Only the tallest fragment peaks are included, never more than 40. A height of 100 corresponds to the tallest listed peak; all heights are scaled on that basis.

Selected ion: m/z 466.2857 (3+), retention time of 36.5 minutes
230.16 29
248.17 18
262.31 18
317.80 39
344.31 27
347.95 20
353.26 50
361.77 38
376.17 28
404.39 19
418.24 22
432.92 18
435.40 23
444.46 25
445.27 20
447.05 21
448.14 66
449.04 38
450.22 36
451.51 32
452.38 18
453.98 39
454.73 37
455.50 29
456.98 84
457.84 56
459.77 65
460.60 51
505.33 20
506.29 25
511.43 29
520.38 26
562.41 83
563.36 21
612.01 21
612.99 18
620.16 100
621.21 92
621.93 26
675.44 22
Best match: (tmt)-RHQAIGEK(tmt), probability 99%
PTMs: a TMT 6/10/11-plex tag on the N-terminus and a TMT 6/10/11-plex tag on K8 | Elemental formula: C55[13C]8H107N17[15N]2O16 | Calculated monoisotopic mass: 1395.8352 Da | Error: +0.0 ppm | Bonds covered: 5 of 7 | Observed mass: 1395.835 Da | Order taken from the database: R1-H2, Q3-A4
Fragment matches: 562.41 = y3 | 361.77 = b4^2+ | 511.43 = b7^2+ | 376.17 = y1 | 506.29 = y7^2+ or b2-NH3 | 675.44 = y4 | 418.24 = b5^2+ | 563.36 = y3 M+1 | 447.05 = b6^2+ | 505.33 = y2 | 262.31 = b2^2+

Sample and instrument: The sample under study is from Homo sapiens. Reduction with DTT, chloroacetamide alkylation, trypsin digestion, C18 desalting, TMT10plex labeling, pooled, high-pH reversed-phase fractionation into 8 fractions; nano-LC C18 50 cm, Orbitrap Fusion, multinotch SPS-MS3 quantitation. Protein cleavage by trypsin. Data were collected with CID fragmentation on Orbitrap Fusion. Fragment tolerance: 0.5 m/z.